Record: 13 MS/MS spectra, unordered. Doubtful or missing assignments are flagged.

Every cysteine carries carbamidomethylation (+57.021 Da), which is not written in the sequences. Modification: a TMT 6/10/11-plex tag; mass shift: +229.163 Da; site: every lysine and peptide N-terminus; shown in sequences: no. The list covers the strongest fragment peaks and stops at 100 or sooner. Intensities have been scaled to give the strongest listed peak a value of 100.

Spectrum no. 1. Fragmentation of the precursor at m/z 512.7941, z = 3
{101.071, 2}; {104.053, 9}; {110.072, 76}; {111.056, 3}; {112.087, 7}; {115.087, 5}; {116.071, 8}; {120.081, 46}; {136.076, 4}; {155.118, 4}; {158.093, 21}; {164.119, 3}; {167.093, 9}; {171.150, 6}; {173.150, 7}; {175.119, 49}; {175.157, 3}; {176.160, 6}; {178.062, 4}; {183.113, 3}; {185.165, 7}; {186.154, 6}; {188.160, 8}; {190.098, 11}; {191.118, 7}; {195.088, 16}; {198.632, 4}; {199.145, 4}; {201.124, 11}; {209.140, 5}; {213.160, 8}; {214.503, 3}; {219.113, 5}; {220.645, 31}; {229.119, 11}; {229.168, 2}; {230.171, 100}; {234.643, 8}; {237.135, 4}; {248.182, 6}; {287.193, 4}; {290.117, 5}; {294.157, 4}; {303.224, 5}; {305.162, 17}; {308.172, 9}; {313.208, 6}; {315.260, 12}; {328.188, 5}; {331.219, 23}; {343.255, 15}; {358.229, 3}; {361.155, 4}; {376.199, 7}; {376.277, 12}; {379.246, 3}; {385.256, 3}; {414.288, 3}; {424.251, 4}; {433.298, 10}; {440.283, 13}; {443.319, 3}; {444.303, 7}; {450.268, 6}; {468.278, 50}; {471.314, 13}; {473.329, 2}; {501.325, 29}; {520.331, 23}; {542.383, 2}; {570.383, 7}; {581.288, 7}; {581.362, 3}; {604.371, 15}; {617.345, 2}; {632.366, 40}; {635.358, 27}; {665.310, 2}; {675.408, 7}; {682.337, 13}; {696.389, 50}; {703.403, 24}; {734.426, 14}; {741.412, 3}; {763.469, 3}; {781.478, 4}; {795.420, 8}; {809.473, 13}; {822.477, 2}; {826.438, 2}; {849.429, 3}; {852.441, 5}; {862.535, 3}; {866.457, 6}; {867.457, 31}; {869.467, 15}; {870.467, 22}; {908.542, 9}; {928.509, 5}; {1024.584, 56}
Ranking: unknown
Measured neutral mass: 1535.360 Da

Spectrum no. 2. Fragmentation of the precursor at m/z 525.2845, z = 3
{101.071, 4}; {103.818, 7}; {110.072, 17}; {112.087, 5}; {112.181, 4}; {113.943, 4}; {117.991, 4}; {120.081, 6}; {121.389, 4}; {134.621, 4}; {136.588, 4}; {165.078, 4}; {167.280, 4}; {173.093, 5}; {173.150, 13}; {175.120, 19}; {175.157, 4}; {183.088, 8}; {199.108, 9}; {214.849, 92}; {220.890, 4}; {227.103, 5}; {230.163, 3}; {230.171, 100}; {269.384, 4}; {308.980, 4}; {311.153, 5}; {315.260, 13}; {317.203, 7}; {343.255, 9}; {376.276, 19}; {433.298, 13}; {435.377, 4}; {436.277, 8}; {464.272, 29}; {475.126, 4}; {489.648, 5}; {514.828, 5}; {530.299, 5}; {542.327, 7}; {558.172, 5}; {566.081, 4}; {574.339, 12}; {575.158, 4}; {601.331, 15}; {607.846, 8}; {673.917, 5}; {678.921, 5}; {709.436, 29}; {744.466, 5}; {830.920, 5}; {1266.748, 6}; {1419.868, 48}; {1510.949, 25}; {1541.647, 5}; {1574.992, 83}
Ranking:
#1 SFHPEQDAGK [55%]
Measured neutral mass: 1572.832 Da
Marked peaks:
- 230.171: whole tag
- 464.272: b2
- 376.276: y1
- 110.072: Imm-H
- 601.331: b3
- 433.298: y2
- 436.277: a2
- 317.203: b1
- 120.081: Imm-F
- 101.071: Imm-Q

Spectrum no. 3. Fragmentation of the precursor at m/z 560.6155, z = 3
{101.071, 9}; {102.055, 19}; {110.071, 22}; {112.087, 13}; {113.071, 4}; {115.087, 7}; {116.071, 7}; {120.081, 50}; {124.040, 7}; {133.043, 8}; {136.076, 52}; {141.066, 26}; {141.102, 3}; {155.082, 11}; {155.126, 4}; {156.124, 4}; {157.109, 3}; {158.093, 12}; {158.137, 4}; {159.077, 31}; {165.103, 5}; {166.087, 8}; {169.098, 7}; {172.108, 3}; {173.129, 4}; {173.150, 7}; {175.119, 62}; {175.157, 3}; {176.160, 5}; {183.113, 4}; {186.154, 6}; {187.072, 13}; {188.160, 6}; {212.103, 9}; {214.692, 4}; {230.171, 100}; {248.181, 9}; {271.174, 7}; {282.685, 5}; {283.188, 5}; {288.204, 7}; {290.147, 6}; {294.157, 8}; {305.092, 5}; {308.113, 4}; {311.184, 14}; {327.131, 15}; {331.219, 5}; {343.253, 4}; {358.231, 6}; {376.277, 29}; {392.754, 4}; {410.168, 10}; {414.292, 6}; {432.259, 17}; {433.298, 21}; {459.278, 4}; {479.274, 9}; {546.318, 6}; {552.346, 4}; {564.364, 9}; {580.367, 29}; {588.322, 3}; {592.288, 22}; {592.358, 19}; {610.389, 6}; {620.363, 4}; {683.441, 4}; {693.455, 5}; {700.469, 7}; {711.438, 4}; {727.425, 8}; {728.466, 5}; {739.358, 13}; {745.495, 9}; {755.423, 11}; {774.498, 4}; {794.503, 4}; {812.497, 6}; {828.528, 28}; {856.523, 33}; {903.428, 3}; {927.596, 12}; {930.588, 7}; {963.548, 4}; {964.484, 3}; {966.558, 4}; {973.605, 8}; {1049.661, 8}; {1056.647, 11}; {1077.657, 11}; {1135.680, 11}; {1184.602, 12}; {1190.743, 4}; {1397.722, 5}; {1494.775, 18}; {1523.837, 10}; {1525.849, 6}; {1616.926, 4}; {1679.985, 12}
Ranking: none found
Measured neutral mass: 1678.825 Da

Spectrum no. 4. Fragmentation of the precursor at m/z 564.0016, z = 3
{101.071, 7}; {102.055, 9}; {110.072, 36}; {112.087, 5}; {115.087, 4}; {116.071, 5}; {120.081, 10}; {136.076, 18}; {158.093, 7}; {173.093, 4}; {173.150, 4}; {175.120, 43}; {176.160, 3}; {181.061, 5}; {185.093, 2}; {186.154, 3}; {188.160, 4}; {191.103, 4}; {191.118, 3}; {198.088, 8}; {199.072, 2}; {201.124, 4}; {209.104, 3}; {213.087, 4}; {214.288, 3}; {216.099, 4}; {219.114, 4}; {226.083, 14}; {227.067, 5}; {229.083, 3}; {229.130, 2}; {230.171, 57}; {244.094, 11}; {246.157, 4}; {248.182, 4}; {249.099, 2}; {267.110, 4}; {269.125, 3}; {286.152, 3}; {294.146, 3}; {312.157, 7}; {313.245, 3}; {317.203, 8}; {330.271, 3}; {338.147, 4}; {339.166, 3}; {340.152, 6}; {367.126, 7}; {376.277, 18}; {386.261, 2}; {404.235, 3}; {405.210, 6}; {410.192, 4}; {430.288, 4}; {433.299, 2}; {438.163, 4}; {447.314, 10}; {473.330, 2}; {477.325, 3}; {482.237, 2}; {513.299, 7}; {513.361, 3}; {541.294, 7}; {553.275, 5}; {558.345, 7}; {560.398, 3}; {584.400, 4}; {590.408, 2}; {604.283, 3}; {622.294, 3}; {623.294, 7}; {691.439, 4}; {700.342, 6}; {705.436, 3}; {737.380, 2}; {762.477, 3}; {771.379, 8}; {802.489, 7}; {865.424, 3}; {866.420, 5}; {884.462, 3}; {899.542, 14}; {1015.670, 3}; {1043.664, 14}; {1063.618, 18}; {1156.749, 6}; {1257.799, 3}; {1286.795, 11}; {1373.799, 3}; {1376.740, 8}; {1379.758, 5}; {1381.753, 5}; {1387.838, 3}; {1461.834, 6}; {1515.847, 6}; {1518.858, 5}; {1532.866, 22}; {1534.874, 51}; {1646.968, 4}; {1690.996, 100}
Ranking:
#1 SLQQKLETER [85%]
Mods: only the fixed ones | Formula: C67[13C]8H130N18[15N]2O23 | Intensity explained: 22% | Measured neutral mass: 1688.983 Da | Order taken from the database: Q4-K5, T8-E9
Marked peaks:
- 230.171: whole tag
- 175.120: y1
- 1043.664: b5
- 102.055: Imm-E
- 317.203: b1
- 101.071: Imm-Q
- 558.345: b3
- 158.093: y1-NH3
- 1156.749: b6
- 405.210: y3
- 112.087: Imm-R-NH3
- 430.288: b2
- 1373.799: y9
- 286.152: y2-H2O
- 1015.670: a5

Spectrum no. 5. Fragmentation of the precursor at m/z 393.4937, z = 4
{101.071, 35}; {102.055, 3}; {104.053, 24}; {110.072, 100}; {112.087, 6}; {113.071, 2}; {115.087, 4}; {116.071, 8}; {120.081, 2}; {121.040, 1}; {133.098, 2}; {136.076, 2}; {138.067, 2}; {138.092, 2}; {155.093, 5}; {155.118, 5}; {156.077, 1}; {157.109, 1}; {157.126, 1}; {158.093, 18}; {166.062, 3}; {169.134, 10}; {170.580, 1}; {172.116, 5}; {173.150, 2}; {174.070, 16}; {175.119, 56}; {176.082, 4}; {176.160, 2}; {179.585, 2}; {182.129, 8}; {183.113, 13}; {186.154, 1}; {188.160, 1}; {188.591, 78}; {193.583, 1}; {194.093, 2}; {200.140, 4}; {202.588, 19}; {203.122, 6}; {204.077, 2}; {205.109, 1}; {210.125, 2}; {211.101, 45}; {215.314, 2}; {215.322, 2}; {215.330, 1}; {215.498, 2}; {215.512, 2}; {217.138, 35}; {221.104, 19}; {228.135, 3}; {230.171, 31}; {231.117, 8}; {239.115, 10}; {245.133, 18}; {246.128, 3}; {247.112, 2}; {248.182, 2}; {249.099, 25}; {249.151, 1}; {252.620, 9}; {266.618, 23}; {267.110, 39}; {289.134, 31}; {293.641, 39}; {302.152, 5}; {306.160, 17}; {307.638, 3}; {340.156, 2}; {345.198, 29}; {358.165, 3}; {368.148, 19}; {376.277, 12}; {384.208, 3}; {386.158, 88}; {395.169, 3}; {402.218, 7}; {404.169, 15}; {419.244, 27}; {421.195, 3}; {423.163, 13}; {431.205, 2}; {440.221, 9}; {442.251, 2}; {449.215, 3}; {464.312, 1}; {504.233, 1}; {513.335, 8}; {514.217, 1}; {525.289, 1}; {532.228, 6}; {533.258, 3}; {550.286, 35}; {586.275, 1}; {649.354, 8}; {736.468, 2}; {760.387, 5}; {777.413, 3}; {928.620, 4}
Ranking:
#1 DPTTGKHK [60%]
Measured neutral mass: 1569.946 Da
Marked peaks:
- 110.072: Imm-H
- 230.171: whole tag
- 345.198: b1
- 376.277: y1
- 513.335: y2
- 442.251: b2
- 525.289: b3-H2O
- 464.312: y4^2+

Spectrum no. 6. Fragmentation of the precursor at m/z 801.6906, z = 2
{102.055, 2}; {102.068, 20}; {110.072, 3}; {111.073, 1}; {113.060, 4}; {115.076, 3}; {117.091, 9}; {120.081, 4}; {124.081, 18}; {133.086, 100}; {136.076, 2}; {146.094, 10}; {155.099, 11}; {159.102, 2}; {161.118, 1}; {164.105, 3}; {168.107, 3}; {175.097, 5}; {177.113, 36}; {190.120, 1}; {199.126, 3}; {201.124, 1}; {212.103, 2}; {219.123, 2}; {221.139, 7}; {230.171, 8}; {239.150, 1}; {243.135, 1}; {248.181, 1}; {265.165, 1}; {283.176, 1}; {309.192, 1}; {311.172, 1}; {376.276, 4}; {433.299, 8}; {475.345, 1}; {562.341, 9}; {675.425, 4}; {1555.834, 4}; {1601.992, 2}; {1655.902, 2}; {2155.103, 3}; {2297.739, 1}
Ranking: unidentified
Measured neutral mass: 1601.367 Da

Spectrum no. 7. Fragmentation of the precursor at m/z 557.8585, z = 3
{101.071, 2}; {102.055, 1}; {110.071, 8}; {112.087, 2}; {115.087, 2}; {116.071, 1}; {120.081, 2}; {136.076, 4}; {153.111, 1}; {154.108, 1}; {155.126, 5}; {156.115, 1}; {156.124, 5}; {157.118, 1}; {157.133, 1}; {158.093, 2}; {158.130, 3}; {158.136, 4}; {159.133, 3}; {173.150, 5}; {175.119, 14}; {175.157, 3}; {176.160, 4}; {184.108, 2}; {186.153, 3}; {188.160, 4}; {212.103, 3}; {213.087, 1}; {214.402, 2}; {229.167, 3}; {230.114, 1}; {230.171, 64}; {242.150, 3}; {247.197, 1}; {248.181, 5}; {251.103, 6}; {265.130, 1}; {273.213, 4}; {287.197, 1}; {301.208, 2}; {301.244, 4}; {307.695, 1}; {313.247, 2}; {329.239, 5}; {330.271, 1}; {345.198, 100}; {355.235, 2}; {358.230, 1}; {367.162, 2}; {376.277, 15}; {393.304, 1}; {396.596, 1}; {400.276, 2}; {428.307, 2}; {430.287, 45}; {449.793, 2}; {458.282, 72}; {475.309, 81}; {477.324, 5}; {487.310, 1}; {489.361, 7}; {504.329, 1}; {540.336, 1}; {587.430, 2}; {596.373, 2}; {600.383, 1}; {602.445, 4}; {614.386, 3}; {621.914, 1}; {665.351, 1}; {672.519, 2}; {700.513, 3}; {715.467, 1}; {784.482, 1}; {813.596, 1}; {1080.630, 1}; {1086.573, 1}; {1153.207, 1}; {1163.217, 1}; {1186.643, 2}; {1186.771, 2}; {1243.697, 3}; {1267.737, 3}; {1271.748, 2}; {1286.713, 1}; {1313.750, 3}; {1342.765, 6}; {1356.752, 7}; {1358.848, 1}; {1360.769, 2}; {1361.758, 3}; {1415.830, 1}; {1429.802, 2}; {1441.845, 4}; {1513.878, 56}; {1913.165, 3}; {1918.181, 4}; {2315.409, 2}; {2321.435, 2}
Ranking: no peptide assigned
Measured neutral mass: 1670.554 Da

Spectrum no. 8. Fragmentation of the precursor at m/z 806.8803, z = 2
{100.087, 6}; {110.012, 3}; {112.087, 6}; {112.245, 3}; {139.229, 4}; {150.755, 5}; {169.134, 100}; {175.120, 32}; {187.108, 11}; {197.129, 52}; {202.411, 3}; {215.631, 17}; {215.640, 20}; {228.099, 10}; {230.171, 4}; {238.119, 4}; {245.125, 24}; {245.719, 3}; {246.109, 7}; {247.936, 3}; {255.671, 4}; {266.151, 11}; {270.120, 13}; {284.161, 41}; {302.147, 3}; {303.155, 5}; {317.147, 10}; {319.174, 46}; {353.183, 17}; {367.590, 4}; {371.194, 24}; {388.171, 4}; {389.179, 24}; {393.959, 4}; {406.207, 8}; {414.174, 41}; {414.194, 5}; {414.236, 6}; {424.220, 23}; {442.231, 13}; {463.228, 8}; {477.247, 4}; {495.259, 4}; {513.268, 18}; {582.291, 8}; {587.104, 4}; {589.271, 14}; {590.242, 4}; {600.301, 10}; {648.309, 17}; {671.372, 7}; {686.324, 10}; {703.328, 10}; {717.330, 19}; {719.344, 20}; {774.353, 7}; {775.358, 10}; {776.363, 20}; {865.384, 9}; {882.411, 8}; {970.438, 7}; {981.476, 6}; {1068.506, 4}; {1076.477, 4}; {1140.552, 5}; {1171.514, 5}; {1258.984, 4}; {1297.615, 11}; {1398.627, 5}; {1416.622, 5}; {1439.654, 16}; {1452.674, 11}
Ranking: no confident match
Measured neutral mass: 1611.746 Da

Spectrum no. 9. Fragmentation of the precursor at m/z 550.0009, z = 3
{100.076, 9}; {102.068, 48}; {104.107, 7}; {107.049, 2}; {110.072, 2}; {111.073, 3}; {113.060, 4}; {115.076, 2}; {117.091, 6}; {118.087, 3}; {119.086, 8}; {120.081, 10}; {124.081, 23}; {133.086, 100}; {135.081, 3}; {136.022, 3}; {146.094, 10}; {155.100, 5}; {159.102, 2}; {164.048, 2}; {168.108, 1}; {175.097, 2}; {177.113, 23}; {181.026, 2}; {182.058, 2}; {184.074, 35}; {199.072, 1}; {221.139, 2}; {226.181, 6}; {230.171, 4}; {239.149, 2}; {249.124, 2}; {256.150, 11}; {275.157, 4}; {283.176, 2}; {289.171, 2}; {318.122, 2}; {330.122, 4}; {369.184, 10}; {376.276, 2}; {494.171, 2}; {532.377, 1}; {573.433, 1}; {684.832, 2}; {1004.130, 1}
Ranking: no confident match
Measured neutral mass: 1646.981 Da

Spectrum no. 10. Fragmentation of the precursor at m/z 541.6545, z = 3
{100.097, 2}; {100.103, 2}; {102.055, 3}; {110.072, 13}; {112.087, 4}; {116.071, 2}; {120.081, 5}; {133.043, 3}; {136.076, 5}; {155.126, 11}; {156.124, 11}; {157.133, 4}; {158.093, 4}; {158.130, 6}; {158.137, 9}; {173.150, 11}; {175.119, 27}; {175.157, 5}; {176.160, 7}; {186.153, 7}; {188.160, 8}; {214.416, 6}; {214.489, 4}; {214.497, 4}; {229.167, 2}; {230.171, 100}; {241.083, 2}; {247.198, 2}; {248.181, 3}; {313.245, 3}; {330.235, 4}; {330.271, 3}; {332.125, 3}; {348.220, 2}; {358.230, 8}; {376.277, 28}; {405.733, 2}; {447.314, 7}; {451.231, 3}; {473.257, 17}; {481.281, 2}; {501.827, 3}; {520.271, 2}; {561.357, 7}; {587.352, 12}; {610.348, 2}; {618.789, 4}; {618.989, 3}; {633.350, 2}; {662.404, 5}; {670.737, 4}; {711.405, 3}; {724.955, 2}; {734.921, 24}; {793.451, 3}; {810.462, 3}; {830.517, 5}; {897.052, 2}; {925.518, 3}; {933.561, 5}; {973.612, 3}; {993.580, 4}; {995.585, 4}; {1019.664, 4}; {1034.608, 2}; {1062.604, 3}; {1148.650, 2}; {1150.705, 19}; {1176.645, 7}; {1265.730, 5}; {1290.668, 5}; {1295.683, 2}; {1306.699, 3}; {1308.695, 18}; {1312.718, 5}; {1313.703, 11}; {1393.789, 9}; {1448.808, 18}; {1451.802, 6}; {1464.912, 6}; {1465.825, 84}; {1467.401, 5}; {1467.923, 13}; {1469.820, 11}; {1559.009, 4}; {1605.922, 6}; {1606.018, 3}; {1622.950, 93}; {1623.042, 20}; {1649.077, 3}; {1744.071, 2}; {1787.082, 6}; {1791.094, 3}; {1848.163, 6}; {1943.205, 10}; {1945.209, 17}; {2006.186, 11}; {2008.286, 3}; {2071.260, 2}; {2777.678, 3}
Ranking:
#1 QDKMTNAK [90%]
Mods: only the fixed ones | Formula: C61[13C]12H126N15[15N]3O20S | Intensity explained: 36% | Measured neutral mass: 1621.942 Da | Order taken from the database: none
Marked peaks:
- 230.171: whole tag
- 1622.950: prec
- 376.277: y1
- 1150.705: y6
- 473.257: b2
- 358.230: b1
- 561.357: y3
- 447.314: y2
- 1176.645: b6
- 662.404: y4
- 1265.730: y7
- 830.517: b3
- 330.235: a1
- 793.451: y5
- 1062.604: b5
- 481.281: b4^2+
- 1034.608: a5
- 1148.650: a6

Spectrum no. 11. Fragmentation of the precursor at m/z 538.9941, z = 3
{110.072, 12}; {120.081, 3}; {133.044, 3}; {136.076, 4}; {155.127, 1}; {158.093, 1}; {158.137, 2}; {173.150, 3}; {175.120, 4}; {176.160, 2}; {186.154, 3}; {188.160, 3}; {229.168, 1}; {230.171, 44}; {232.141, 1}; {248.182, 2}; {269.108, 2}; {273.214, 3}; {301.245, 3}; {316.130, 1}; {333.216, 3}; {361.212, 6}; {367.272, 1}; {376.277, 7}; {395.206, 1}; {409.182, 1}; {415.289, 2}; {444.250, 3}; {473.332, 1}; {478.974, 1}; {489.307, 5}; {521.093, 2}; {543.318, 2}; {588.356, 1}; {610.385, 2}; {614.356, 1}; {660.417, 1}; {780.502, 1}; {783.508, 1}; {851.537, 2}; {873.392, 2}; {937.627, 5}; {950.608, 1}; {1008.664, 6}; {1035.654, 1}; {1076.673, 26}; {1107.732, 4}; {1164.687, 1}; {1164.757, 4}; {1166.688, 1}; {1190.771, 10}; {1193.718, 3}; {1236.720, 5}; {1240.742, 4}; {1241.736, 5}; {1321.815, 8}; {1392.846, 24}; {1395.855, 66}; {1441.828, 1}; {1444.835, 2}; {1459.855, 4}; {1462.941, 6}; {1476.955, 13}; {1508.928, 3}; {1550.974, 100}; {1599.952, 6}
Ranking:
#1 MM[Oxidation]VAGFKK [85%]
Mods: oxidation on M2 | Formula: C65[13C]12H130N13[15N]3O16S2 | Intensity explained: 22% | Measured neutral mass: 1613.960 Da | Order taken from the database: G5-F6
Marked peaks:
- 230.171: whole tag
- 1190.771: y7-CH4SO
- 376.277: y1
- 1008.664: y5
- 361.212: b1
- 937.627: y4
- 1107.732: y6
- 333.216: a1
- 120.081: Imm-F
- 444.250: b2-CH4SO
- 543.318: b3-CH4SO
- 367.272: y2^2+
- 614.356: b4-CH4SO

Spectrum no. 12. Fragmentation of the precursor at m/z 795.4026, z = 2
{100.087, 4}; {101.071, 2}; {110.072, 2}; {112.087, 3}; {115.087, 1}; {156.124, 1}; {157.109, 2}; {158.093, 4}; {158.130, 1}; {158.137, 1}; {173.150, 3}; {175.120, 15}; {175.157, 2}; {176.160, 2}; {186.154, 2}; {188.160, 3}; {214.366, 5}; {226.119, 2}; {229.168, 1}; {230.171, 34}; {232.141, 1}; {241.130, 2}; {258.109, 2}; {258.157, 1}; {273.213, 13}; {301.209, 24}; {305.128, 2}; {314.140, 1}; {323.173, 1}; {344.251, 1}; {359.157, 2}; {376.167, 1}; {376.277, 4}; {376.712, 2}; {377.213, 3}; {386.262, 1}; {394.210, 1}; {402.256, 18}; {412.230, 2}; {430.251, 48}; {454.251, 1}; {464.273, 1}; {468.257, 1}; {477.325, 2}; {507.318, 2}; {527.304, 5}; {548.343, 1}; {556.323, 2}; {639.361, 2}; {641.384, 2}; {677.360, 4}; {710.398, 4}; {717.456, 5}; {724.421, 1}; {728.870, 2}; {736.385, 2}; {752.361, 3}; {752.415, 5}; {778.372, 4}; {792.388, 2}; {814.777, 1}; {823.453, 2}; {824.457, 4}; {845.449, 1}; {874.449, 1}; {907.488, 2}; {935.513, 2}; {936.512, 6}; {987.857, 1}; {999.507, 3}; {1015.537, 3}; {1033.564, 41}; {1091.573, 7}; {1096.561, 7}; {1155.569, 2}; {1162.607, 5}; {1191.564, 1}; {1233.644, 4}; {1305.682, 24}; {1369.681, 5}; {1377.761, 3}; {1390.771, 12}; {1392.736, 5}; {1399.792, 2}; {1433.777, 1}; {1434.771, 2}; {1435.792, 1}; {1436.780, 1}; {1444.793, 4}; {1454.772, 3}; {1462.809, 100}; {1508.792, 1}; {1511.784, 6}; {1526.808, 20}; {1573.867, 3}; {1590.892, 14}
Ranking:
#1 AEPPQAM[Oxidation]NALM[Oxidation]R [99%]
Mods: oxidation on M7 and oxidation on M11 | Formula: C63[13C]4H113N18[15N]O21S2 | Intensity explained: 35% | Measured neutral mass: 1588.791 Da | Order taken from the database: P4-Q5, M7-A9, L10-M11
Marked peaks:
- 430.251: b2
- 230.171: whole tag
- 301.209: b1
- 402.256: a2
- 175.120: y1
- 273.213: a1
- 1096.561: y10-CH4SO
- 1091.573: b9-CH4SO
- 527.304: b3
- 752.415: b5
- 158.093: y1-NH3
- 999.507: y9-CH4SO
- 112.087: Imm-R-NH3
- 1155.569: b9
- 101.071: Imm-Q
- 157.109: y1-H2O
- 823.453: b6
- 556.323: y5-CH4SO
- 305.128: y2-NH3
- 258.157: y2-CH4SO
- 724.421: a5
- 394.210: int(PPQA)
- 323.173: int(PPQ)

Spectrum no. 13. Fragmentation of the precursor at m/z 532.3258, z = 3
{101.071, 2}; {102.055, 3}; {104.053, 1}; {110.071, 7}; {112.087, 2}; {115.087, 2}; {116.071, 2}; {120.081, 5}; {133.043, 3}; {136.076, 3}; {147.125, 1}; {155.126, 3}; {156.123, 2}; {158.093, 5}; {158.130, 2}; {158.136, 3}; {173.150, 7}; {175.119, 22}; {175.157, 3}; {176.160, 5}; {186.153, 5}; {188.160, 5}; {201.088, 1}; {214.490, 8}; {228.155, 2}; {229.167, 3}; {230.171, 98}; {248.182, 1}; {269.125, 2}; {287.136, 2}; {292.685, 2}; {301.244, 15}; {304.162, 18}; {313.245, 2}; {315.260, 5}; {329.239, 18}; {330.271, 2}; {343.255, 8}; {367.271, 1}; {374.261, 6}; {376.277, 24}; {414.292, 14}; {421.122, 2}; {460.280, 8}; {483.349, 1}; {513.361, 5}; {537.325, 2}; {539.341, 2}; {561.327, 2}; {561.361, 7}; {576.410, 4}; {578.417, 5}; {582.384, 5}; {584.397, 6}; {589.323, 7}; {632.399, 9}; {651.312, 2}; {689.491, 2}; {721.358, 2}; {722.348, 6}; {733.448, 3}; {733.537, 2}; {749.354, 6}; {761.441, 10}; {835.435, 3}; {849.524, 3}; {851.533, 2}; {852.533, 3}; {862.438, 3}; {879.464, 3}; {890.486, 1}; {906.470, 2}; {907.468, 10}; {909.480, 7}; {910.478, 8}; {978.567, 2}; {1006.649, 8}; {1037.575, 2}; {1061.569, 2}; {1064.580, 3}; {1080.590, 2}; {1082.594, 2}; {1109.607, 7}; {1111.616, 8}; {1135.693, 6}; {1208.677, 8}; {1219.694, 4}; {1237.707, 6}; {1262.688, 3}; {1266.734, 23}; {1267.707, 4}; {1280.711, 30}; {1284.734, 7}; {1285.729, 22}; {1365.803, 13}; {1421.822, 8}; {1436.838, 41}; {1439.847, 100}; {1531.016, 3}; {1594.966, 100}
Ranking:
#1 VMECLKK [90%]
Mods: only the fixed ones | Formula: C62[13C]12H130N13[15N]3O17S2 | Intensity explained: 38% | Measured neutral mass: 1593.956 Da | Order taken from the database: none
Marked peaks:
- 1594.966: prec
- 230.171: whole tag
- 376.277: y1
- 1266.734: y6
- 329.239: b1
- 301.244: a1
- 1006.649: y4
- 460.280: b2
- 589.323: b3
- 749.354: b4
- 1135.693: y5
- 1219.694: b6
- 102.055: Imm-E
- 133.043: Imm-C(cam)
- 862.438: b5
- 561.327: a3
- 721.358: a4
- 733.537: y2
- 367.271: y2^2+
- 104.053: Imm-M

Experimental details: The material is from Homo sapiens. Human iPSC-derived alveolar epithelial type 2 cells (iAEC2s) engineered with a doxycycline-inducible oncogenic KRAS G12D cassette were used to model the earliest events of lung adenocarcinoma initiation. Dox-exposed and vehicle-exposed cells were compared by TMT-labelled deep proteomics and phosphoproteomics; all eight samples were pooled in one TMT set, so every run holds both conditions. The protein sample was treated with trypsin for digestion. Which instrument? Q Exactive HF-X. Fragment m/z values are singly charged equivalents where a charge could be assigned, and as recorded otherwise.